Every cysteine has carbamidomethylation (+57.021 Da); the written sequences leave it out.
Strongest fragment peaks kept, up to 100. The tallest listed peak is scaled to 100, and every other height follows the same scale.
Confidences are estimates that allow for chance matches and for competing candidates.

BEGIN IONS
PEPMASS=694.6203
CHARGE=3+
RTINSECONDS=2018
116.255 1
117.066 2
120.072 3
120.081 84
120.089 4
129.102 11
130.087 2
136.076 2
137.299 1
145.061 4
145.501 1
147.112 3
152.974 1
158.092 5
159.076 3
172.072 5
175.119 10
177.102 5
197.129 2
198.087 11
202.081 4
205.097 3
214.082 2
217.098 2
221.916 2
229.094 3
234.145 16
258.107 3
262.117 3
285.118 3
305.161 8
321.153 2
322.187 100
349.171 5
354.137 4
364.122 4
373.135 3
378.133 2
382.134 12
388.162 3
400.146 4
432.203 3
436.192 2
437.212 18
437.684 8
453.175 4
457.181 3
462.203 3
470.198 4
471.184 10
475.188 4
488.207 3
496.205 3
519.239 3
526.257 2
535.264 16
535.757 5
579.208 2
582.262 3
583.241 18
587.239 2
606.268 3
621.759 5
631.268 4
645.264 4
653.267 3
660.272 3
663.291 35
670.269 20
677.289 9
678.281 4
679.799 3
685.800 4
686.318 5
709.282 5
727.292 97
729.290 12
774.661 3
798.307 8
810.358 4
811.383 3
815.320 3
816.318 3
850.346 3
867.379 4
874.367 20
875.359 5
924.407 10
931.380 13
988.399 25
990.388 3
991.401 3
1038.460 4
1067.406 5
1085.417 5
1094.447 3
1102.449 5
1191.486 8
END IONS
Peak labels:
- 117.066: a(2)
- 120.081: imm. F
- 129.102: y(1)-H2O
- 130.087: y(1)-NH3
- 145.061: b(2)
- 147.112: y(1)
- 159.076: int SA
- 172.072: int NG
- 177.102: int GF-CO
- 198.087: b(3)-H2O
- 202.081: int SN
- 205.097: int GF
- 229.094: int NGG
- 234.145: y(2)
- 262.117: int FN
- 285.118: b(4)-H2O
- 349.171: y(3)
- 400.146: b(5)-NH3
- 437.684: y(8)++
- 470.198: b(6)-H2O
- 471.184: b(6)-NH3
- 488.207: b(6)
- 496.205: y(4)
- 519.239: y(5)-CH4SO
- 583.241: y(5)
- 606.268: y(6)-CH4SO
- 645.264: y(13)-NH3++
- 663.291: y(7)-CH4SO
- 670.269: y(6)
- 709.282: y(7)-H2O
- 727.292: y(7)
- 810.358: y(8)-CH4SO
- 815.320: b(11)-H2O
- 816.318: b(11)-NH3
- 867.379: y(9)-CH4SO
- 874.367: y(8)
- 924.407: y(10)-CH4SO
- 931.380: y(9)
- 988.399: y(10)
- 1085.417: y(11)-NH3
- 1094.447: b(13)
- 1102.449: y(11)
Proposed peptide: GSASNAGSGSGFNGGFGSSM(ox)DSK
Confidence: firm, 99%
Modified residues: oxidation on M20
Molecular formula: C82H124N26O36S
Calculated mass: 2080.8392 Da
Mass error: -0.1 ppm
Bond coverage: 13 of 22
Protein's organism: Homo sapiens
Observed mass: 2080.839 Da
Residues the ladder does not order: G1-S2, A3-A6, G7-F12

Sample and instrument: organism=Homo sapiens. Fragmentation type: HCD.